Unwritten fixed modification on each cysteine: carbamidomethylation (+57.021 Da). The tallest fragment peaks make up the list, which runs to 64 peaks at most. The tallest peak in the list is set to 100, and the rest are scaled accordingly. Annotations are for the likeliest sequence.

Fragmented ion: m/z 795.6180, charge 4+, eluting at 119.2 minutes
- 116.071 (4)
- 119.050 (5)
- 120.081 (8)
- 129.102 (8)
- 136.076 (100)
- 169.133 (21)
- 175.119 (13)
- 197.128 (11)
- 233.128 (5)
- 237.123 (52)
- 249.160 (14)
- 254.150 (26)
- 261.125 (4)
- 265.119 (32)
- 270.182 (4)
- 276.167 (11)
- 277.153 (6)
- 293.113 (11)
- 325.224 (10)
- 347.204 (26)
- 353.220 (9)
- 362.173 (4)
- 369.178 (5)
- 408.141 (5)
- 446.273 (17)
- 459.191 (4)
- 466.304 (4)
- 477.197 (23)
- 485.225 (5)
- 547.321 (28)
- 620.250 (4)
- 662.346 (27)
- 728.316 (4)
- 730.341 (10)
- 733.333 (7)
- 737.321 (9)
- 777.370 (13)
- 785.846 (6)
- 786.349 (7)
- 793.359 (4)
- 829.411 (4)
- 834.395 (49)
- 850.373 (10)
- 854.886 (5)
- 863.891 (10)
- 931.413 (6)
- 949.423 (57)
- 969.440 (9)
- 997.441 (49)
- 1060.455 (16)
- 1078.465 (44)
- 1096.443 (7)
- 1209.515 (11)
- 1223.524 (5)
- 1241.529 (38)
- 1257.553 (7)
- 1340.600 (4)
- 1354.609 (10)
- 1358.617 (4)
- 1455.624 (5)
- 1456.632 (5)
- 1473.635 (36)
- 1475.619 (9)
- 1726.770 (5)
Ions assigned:
* 136.08 = imm. Y
* 949.42 = y9
* 237.12 = a2
* 834.40 = y8
* 997.44 = b8
* 1078.47 = y10
* 1241.53 = y11
* 1473.64 = b12
* 265.12 = b2
* 547.32 = y5
* 662.35 = y6
* 347.20 = y3
* 254.15 = internal-PVG
* 477.20 = internal-PYTD
* 169.13 = internal-PV-CO
* 446.27 = y4
* 1060.46 = y10-H2O
* 249.16 = internal-YI-CO
* 175.12 = y1
* 777.37 = y7
* 293.11 = internal-YE
* 197.13 = internal-PV
* 276.17 = y2
* 863.89 = b15 2+
* 850.37 = b7
* 1354.61 = y12
* 737.32 = b12 2+
* 969.44 = a8
* 353.22 = internal-PVGV
* 120.08 = imm. F
* 786.35 = b13 2+ isotope
* 1257.55 = b10
* 931.41 = y9-H2O
* 277.15 = internal-YI
* 785.85 = b13 2+
* 1456.63 = b12-H2O isotope
* 233.13 = internal-PY-CO
* 1455.62 = b12-H2O
* 1223.52 = y11-H2O
* 1726.77 = b15
* 854.89 = b15-H2O 2+
* 408.14 = internal-YED
* 369.18 = internal-DPVG
* 1340.60 = b11-H2O
* 1358.62 = b11
* 261.13 = internal-PY
* 270.18 = internal-GVL
* 793.36 = b6
* 728.32 = b12-H2O 2+
* 362.17 = internal-PYT
* 466.30 = internal-PVGVL
Peptide call: TYIYDHGFPYTDPVGVLYEDGDDTVATR [99%]
Modified residues: none
Explained intensity: 91%
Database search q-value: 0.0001
Measured neutral mass: 3178.443 Da

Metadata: Derived from Homo sapiens. The sample: material: urine; method: Orbitrap Exploris 480, FAIMS 3 compensation voltages, 180 min gradient. The peptides result from digestion with trypsin. Fragmentation used: HCD.